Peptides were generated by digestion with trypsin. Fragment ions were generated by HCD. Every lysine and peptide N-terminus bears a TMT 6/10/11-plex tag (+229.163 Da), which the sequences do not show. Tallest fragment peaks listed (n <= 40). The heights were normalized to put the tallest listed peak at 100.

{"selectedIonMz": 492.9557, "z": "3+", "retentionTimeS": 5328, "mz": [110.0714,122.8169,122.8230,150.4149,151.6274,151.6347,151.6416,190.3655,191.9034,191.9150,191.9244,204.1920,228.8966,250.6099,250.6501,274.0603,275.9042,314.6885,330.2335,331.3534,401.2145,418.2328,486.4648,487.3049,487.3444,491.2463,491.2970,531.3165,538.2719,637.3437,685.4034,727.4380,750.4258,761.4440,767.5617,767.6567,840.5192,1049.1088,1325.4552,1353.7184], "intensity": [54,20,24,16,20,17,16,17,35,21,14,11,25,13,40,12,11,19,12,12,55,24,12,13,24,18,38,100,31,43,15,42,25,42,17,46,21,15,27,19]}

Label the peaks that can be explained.
401.2145 -> y3 +PER; 538.2719 -> y4 +H; 637.3437 -> y5 +V; 750.4258 -> y6 +I; 418.2328 -> b2 +GM; 531.3165 -> b3 +I; 727.4380 -> b5 +PV; 840.5192 -> b6 +I; 110.0714 -> H immonium

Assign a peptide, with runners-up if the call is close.
GMIPVIVHPER, 99%

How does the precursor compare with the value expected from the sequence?
The m/z should be 492.9568 in theory, so the error is -2.2 ppm.

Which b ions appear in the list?
b2, b3, b5 and b6.

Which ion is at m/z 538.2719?
Peak m/z 538.2719 -> y4: the last 4 residues (HPER), charge 1+.

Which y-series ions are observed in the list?
y3, y4, y5 and y6.